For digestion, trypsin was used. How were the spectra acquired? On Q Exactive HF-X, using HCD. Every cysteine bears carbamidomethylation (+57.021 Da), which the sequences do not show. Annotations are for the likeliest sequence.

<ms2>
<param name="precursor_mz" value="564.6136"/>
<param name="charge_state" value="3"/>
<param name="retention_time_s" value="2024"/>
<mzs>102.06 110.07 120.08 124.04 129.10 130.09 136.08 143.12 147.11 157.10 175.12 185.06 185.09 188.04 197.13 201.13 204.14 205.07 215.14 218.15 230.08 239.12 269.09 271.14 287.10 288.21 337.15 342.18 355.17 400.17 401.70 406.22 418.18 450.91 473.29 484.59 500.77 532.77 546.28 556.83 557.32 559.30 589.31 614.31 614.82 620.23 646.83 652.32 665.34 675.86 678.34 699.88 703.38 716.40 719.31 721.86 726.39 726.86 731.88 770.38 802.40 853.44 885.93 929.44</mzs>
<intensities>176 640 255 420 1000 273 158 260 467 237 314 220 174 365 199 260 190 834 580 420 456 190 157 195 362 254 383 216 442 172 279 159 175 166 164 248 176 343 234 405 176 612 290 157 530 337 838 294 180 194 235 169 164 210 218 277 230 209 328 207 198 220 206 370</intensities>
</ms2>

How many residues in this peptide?
Peptide length = 15 residues.

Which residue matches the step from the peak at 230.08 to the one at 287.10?
Here the gap is 57.02, a match for glycine (G) with its residue mass of 57.02.

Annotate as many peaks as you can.
y1 = 175.12, b2 = 230.08, b3-18 = 269.09, b3 = 287.10, y4 = 473.29, y9-64^2 = 500.77, y9^2 = 532.77, y10^2 = 589.31, y11-64^2 = 614.82, y11^2 = 646.83, y13-64^2 = 699.88, y12^2 = 703.38, y13^2 = 731.88

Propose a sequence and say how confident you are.
1) DNGIDLSNDKM(ox)AVQR (prob. 99%)

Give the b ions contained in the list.
b2 and b3.